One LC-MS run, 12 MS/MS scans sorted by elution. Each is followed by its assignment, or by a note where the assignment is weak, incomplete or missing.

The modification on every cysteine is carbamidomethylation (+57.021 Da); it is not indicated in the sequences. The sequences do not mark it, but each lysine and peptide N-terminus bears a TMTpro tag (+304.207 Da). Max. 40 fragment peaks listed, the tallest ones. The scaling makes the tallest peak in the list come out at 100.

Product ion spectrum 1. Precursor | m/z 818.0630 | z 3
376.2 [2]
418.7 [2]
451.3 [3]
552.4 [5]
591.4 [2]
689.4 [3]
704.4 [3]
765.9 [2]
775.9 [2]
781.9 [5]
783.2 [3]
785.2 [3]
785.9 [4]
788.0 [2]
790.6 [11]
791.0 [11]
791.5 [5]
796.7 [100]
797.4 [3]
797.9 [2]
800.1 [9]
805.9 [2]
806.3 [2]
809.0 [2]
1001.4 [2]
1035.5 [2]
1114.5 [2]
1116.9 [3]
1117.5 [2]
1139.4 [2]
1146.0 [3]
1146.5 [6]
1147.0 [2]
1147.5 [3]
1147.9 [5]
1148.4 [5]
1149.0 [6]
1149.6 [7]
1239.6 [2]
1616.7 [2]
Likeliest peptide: ASQINGCGFCTDM(+15.99)HTK at M+1
Match confidence: fairly high, 90%
Other contenders: nothing close
Chemical formula: C89[13C]14H165N25[15N]4O33S3
Calculated monoisotopic mass: 2450.1638 Da
Matched intensity: 19%
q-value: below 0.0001
Peak assignments: 376.2 = b1, 451.3 = y1, 552.4 = y2, 591.4 = b3, 689.4 = y3, 704.4 = b4, 790.6 = a5, 800.1 = b12-NH3++, 1035.5 = b7, 1239.6 = b9, 1616.7 = y11-NH3

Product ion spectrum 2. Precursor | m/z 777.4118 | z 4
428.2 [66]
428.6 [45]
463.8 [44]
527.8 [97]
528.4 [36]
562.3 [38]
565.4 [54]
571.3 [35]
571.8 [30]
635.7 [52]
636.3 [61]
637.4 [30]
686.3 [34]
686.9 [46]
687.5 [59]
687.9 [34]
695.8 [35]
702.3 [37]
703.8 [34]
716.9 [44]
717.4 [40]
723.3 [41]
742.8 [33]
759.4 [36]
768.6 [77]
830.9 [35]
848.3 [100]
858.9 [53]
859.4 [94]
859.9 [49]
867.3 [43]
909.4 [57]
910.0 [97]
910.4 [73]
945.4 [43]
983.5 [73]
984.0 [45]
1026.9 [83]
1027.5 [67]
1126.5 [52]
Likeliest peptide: NLGHEAQSFTGSQAGVITDSVHNK at M+1
Match confidence: fairly high, 95%
Other contenders: nothing close
Chemical formula: C121[13C]14H215N35[15N]4O44
Calculated monoisotopic mass: 3104.6136 Da
Matched intensity: 37%
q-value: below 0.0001
Peak assignments: 428.2 = b5++, 463.8 = b6++, 527.8 = b7++, 565.4 = y2, 571.8 = b8++, 702.3 = y3, 858.9 = y14++ or y22+++, 867.3 = b14++, 910.0 = y15++, 945.4 = b16++, 983.5 = y16++, 1026.9 = y17++, 1126.5 = y19++

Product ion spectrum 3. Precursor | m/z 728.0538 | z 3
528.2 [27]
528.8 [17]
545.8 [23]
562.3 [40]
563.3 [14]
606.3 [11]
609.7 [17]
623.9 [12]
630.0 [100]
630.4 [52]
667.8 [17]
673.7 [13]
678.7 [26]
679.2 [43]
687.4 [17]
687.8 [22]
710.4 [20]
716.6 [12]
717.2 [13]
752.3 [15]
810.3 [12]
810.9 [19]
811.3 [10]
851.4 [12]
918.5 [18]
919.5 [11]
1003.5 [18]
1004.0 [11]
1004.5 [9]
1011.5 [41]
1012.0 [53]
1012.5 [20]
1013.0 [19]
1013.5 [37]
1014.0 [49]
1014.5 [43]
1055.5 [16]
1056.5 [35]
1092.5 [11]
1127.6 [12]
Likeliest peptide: AGEPGPITVHDDAESLIR at M+1
Match confidence: low, 40%
Other contenders: anything else [low, 60%]
Peak assignments: 528.2 = y9++, 562.3 = b3, 563.3 = b3 isotope, 810.9 = y15++, 918.5 = y8, 919.5 = y8 isotope, 1004.0 = b17++, 1055.5 = y9

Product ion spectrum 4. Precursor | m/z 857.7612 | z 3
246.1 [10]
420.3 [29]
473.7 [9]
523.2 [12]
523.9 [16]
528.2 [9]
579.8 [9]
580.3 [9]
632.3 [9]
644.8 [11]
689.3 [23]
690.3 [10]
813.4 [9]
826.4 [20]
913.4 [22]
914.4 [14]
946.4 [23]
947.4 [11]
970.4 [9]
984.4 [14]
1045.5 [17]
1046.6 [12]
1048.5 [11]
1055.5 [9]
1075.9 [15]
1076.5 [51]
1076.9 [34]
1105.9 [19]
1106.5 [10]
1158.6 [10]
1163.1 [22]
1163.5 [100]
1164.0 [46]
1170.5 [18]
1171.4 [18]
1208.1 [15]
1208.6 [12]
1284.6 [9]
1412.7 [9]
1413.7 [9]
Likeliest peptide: N(+0.98)GPGSIDVIEIDAASHGGVDDAR at M+1
Match confidence: fairly high, 90%
Other contenders: nothing close
Chemical formula: C101[13C]7H173N29[15N]2O41
Calculated monoisotopic mass: 2569.2581 Da
Matched intensity: 68%
Taxon: Streptomyces formicae
Peak assignments: 246.1 = y2, 420.3 = b1, 473.7 = b7++, 528.2 = y11++, 579.8 = b9++, 632.3 = y6, 689.3 = y7, 690.3 = y7 isotope, 813.4 = b6-H2O or y16++, 826.4 = y8, 913.4 = y9, 914.4 = y9 isotope, 946.4 = b7, 947.4 = b7 isotope, 970.4 = y19++ or b17++, 984.4 = y10, 1045.5 = b8, 1046.6 = b8 isotope, 1048.5 = b19++, 1055.5 = y11, 1076.5 = y22++, 1105.9 = b20++, 1158.6 = b9, 1163.5 = b21++, 1170.5 = y12, 1412.7 = y14, 1413.7 = y14 isotope

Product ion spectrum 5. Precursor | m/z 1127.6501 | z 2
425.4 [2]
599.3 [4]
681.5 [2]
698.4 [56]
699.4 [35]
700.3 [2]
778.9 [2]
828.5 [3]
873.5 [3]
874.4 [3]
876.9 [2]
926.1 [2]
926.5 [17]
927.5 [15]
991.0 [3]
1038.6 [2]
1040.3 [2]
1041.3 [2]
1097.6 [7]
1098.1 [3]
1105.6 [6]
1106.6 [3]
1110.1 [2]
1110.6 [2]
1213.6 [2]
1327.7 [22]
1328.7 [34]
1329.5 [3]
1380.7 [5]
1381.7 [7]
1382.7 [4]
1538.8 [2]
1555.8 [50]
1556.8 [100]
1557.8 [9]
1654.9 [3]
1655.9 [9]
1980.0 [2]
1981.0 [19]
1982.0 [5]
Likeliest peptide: LVTVRPGGQDIDVPVEVR at M+1
Match confidence: high, 98%
Other contenders: nothing close
Chemical formula: C93[13C]7H170N26[15N]2O30
Calculated monoisotopic mass: 2252.2813 Da
Matched intensity: 36%
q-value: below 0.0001
Taxon: Streptomyces formicae
Peak assignments: 599.3 = y5, 698.4 = y6, 873.5 = b5, 926.1 = b15++, 926.5 = y8, 1327.7 = b10, 1380.7 = y13, 1538.8 = b12-NH3, 1555.8 = b12, 1654.9 = b13, 1980.0 = b16

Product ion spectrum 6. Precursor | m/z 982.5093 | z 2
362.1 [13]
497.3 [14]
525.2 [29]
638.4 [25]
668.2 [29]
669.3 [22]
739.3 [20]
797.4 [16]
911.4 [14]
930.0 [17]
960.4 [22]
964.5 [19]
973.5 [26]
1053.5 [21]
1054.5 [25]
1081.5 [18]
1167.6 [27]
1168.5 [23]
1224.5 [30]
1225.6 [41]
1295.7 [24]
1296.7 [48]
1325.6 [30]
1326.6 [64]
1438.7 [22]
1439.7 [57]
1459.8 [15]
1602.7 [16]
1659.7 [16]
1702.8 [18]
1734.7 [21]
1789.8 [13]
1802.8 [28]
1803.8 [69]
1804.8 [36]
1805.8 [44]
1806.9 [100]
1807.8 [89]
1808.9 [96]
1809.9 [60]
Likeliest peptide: GYLTGSGLLEYN(+0.98)ESR
Match confidence: low, 55%
Other contenders: GYLTGSGLLEYNESR at M+1 [very low, 35%]
Deamidation and a 13C precursor both add about 1 Da.
Taxon: Streptomyces formicae
Peak assignments for the first candidate: 362.1 = b1, 497.3 = a2, 525.2 = b2, 638.4 = b3, 739.3 = b4, 911.4 = y7, 973.5 = parent-H2O++, 1053.5 = b8, 1081.5 = y9, 1225.6 = y11, 1295.7 = b10, 1326.6 = y12, 1439.7 = y13, 1602.7 = y14, 1702.8 = b13, 1789.8 = b14

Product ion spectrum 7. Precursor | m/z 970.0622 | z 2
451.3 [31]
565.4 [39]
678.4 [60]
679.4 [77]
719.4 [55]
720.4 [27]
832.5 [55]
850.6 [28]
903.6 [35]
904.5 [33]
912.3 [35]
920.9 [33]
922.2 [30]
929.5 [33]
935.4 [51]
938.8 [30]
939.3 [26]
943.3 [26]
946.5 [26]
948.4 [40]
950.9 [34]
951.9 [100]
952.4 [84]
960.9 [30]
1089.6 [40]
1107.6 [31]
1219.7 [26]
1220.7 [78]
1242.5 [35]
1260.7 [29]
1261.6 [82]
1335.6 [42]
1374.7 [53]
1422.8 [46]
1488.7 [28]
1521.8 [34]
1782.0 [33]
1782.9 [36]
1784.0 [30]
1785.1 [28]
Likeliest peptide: LVSDIAGGAGDLGGK at M+1
Match confidence: high, 99%
Other contenders: nothing close
Chemical formula: C72[13C]14H146N18[15N]4O27
Calculated monoisotopic mass: 1937.1079 Da
Matched intensity: 25%
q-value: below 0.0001
Taxon: Streptomyces formicae
Peak assignments: 451.3 = y1, 565.4 = y3, 678.4 = y4, 719.4 = b4, 720.4 = b4 isotope, 832.5 = b5, 850.6 = y6, 903.6 = b6, 960.9 = parent-H2O++, 1219.7 = y11, 1260.7 = b11

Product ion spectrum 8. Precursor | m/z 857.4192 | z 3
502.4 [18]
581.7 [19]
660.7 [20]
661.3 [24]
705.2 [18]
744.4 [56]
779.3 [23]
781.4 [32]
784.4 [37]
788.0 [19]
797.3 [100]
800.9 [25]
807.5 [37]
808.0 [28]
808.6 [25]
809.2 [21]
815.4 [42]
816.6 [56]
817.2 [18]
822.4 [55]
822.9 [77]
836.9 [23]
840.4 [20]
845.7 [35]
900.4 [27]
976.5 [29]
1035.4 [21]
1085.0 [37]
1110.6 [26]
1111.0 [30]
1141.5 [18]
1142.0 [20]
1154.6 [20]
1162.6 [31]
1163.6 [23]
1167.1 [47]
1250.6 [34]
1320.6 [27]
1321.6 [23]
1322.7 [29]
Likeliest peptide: AAGLTEEWSPSSESMAEVLDR at M+1
Match confidence: low, 55%
Other contenders: anything else [low, 45%]
Peak assignments: 502.4 = y4, 661.3 = y12++, 797.3 = y14++, 816.6 = b13-H2O++, 976.5 = b7, 1162.6 = b8, 1163.6 = b8 isotope, 1320.6 = y12, 1321.6 = y12 isotope

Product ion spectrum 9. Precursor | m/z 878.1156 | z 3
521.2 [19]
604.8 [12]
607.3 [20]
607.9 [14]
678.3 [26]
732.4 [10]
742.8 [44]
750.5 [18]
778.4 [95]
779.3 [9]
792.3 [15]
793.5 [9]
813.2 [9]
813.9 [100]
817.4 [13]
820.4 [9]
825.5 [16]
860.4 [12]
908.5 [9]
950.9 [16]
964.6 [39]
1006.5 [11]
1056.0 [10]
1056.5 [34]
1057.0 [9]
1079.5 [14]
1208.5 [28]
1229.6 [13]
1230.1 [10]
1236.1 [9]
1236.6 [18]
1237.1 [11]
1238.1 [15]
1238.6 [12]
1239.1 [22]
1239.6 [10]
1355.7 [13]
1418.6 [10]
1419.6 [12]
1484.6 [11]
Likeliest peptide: AVAADRPLDEIEQALVDACDR at M+1
Match confidence: very low, 20%
Other contenders: AVAADRPLDEIEQ(+0.98)ALVDACDR [very low, 10%]; anything else [medium, 70%]
Deamidation and a 13C precursor both add about 1 Da.
Peak assignments for the first candidate: 521.2 = y4, 607.3 = b9++, 732.4 = b5, 950.9 = y16++, 1056.5 = b17++, 1079.5 = y19++, 1229.6 = b20++, 1418.6 = y12

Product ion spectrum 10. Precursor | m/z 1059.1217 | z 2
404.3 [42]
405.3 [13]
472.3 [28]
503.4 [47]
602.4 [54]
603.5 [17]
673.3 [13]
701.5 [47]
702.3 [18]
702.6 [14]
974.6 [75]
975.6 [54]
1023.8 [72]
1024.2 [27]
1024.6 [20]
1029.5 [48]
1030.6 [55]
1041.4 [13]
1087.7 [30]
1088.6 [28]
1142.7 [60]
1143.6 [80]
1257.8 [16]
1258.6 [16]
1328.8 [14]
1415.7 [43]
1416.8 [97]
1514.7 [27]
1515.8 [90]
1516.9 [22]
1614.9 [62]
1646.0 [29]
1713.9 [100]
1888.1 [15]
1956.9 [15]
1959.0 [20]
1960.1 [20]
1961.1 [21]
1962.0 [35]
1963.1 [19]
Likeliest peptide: VVVVSADLPFLAEPTVR at M+1
Match confidence: high, 99%
Other contenders: nothing close
Chemical formula: C92[13C]7H163N21[15N]2O27
Calculated monoisotopic mass: 2115.2264 Da
Matched intensity: 50%
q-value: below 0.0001
Taxon: Streptomyces formicae
Peak assignments: 404.3 = b1, 405.3 = b1 isotope, 472.3 = y4, 503.4 = b2, 602.4 = b3, 603.5 = b3 isotope, 701.5 = b4, 702.3 = b4 isotope, 974.6 = b7, 975.6 = b7 isotope, 1029.5 = y9, 1087.7 = b8, 1142.7 = y10, 1257.8 = y11, 1258.6 = y11 isotope, 1328.8 = y12, 1415.7 = y13, 1514.7 = y14, 1515.8 = b12, 1516.9 = b12 isotope

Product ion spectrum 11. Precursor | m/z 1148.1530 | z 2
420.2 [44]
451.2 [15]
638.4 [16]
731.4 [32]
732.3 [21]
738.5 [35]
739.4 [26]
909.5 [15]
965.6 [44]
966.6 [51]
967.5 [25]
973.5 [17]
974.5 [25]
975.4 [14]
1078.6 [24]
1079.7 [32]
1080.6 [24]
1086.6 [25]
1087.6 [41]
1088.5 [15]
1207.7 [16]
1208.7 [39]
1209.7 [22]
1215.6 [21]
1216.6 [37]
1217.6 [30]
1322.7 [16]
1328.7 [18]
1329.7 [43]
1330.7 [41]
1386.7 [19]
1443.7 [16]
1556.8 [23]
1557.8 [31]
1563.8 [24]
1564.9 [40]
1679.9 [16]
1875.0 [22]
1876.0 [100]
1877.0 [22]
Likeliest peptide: DPVDELIELGGITWK at M+2
Match confidence: high, 99%
Other contenders: nothing close
Chemical formula: C93[13C]14H171N19[15N]4O31
Calculated monoisotopic mass: 2292.2862 Da
Matched intensity: 25%
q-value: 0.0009
Taxon: Streptomyces formicae
Peak assignments: 420.2 = b1, 451.2 = y1, 731.4 = b4, 738.5 = y3, 965.6 = y6, 973.5 = b6, 1078.6 = y7, 1086.6 = b7, 1207.7 = y8, 1215.6 = b8, 1328.7 = b9

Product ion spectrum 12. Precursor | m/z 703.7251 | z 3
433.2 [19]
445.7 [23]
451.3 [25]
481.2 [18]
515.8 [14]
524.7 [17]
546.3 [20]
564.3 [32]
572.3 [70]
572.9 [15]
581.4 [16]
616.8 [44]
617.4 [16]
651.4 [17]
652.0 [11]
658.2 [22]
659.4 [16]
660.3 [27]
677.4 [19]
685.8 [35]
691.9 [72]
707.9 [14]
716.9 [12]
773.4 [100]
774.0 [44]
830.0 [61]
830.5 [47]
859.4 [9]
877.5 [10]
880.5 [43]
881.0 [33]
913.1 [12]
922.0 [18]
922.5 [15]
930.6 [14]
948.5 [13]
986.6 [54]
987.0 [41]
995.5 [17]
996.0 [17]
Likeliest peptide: SALENAASIASLLLTTET
Match confidence: fairly high, 90%
Other contenders: nothing close
Chemical formula: C85[13C]7H158N20[15N]2O33
Calculated monoisotopic mass: 2108.1537 Da
Precursor mass error: -0.1 ppm
Matched intensity: 55%
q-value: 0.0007
Peak assignments: 433.2 = y4-H2O, 451.3 = y4, 546.3 = y5-H2O, 564.3 = y5, 572.3 = b9-H2O++, 581.4 = b9++, 616.8 = b10++, 651.4 = b11-H2O++, 660.3 = b11++, 677.4 = y6, 707.9 = b12-H2O++, 716.9 = b12++, 773.4 = b13++, 830.0 = b14++, 877.5 = y8, 880.5 = b15++, 948.5 = y9, 986.6 = b17-H2O++, 995.5 = b17++

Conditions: The biological source of the sample is Streptomyces formicae. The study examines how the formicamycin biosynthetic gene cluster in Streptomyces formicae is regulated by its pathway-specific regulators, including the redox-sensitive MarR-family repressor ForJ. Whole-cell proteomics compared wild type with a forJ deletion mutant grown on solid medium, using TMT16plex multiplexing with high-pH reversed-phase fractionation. Sample conditions: material: whole-cell biomass; medium: SFM agar; time: 5 days growth. The digestion used trypsin. Peptides were fragmented with CID and the spectra were recorded on Orbitrap Eclipse. MS2 resolution: low (0.5 m/z tolerance).